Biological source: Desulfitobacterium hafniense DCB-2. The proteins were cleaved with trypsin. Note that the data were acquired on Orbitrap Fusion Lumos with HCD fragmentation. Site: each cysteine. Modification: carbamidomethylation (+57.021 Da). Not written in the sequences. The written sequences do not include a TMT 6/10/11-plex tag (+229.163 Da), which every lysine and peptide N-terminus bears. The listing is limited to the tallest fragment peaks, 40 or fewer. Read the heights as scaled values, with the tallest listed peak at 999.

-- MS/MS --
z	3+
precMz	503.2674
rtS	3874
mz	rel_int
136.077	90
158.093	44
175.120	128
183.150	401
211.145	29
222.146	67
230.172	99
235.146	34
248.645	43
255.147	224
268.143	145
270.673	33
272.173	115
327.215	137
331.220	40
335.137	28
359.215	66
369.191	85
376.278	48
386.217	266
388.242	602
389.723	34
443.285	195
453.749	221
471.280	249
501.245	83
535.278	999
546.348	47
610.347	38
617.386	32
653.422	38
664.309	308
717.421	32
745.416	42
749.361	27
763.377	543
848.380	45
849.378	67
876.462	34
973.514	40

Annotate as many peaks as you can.
y_1+ = 175.120 | y_2+ = 272.173 | y_3+ = 386.217 | y_4+ = 501.245 | y_5+ = 664.309 | y_6+ = 763.377 | y_7+ = 876.462 | y_8+ = 973.514 | b_1+ = 331.220 | b_2+ = 388.242 | b_3+ = 535.278 | b_5+ = 745.416 | y_1-NH3+ = 158.093 | y_2-NH3+ = 255.147 | y_3-NH3+ = 369.191 | b_3-CH4SO+ = 471.280 | a_5+ = 717.421 | internal PI-CO = 183.150 | internal PI = 211.145 | immonium Y = 136.077 | intact tag = 230.172

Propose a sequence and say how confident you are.
TGM[Oxidation]PIVYDNPR [0.99]

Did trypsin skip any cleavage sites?
Zero.

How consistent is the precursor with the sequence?
Calculated m/z 503.2641 implies an error of +6.6 ppm.